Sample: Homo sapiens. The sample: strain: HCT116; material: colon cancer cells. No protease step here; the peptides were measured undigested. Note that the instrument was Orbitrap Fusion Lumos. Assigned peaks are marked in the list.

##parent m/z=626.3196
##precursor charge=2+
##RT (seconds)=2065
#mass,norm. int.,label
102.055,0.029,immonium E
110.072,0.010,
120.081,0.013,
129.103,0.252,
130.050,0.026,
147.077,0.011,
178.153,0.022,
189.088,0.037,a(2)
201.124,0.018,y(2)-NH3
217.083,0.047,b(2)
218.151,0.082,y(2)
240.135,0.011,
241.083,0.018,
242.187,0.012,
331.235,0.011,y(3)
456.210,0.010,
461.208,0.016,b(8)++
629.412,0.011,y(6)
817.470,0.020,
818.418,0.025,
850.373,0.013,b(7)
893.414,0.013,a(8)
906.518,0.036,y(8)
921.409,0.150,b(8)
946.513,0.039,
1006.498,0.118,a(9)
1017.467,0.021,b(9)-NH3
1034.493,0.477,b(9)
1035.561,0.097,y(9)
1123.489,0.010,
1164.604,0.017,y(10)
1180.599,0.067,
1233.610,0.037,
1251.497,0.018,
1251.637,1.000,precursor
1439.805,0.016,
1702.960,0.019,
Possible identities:
1. SEENYRAAIKA - 0.99
PTMs: none
Formula: C53H86N16O19
Matched intensity: 78%
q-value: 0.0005
Species: Homo sapiens
Residues the ladder does not order: N4-Y5, R6-A7, K10-A11